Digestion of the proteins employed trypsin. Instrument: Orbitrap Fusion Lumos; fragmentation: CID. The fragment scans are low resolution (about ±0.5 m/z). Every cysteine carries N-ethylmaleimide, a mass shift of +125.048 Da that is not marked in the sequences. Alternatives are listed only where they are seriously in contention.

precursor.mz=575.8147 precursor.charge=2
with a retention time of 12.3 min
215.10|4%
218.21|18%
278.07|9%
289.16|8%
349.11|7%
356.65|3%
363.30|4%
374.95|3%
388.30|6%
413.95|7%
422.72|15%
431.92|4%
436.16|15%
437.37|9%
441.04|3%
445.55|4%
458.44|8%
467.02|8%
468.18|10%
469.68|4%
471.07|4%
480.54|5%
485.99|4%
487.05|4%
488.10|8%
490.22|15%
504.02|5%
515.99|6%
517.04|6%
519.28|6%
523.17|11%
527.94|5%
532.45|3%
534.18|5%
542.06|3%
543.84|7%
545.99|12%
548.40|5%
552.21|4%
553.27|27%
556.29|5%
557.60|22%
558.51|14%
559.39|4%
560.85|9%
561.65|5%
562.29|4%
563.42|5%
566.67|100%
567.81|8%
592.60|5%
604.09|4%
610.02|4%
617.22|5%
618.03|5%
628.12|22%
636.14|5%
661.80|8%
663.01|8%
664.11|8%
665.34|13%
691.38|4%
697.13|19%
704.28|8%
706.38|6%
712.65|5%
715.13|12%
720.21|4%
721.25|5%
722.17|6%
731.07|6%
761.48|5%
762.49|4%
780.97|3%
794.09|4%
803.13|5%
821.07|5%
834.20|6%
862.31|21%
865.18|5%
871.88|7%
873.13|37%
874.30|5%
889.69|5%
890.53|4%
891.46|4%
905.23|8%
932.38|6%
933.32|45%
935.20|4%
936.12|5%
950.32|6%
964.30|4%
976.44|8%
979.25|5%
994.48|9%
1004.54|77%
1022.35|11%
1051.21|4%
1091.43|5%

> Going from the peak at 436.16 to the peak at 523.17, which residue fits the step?
The peaks are 87.01 apart, matching serine (S) with residue mass 87.03.

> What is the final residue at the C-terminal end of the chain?
Lysine (K).

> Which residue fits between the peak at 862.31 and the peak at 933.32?
The step is 71.01; alanine (A) has residue mass 71.04 and matches it.

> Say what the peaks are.
218.21 y2, 289.16 y3, 436.16 y4, 523.17 y5, 566.67 p-18(2+), 628.12 b6, 697.13 b7-18, 715.13 b7, 862.31 b8, 933.32 b9, 976.44 y10-18 or a10, 994.48 y10, 1004.54 b10

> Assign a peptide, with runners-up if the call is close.
  REAGTLSFAAK	secure, 99%

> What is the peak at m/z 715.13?
The signal at m/z 715.13 corresponds to b7, namely the first 7 residues (REAGTLS), charge 1+.

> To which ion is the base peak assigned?
The peak at m/z 566.67 comes from p-18(2+), that is, the whole peptide after loss of water.

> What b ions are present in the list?
b6, b7, b8, b9 and b10.